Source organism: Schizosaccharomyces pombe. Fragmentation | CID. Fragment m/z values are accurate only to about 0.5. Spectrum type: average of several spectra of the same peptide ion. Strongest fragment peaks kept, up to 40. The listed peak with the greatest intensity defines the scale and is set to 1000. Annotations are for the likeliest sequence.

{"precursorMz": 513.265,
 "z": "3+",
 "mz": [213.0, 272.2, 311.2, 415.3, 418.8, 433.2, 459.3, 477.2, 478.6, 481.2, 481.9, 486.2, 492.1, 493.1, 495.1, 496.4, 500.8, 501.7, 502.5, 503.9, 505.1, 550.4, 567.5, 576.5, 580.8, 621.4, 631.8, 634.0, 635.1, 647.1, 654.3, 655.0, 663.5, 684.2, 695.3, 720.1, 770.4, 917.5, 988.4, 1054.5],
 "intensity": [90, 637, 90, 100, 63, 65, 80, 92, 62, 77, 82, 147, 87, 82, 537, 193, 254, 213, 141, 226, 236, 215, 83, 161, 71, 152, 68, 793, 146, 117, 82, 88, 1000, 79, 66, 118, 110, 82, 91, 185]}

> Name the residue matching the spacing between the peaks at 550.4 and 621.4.
Between the peaks lies a gap of 71.0, matching alanine (A), for which the residue mass is 71.0.

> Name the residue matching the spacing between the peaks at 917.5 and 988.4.
Gap 70.9: alanine (A), residue mass 71.0.

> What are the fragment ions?
272.2: y2+ +PR
550.4: y4+ +YD
621.4: y5+ +A
311.2: y5++
663.5: y11++
720.1: y12++ +I
213.0: b2+ +VI
770.4: b7+
917.5: b8+ +F
459.3: b8++
988.4: b9+ +A
495.1: b9++
576.5: b10++ +Y
634.0: b11++ +D
580.8: y10-H2O++
654.3: y11-H2O++
567.5: b10-H2O++

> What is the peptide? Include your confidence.
VIFSHVSFAYDPR
ID confidence: 99%

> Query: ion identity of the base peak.
At m/z 663.5: y11++, corresponding to the last 11 residues (FSHVSFAYDPR), charge 2+.

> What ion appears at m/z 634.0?
m/z: 634.0 | Ion: b11++ | Description: the first 11 residues (VIFSHVSFAYD), charge 2+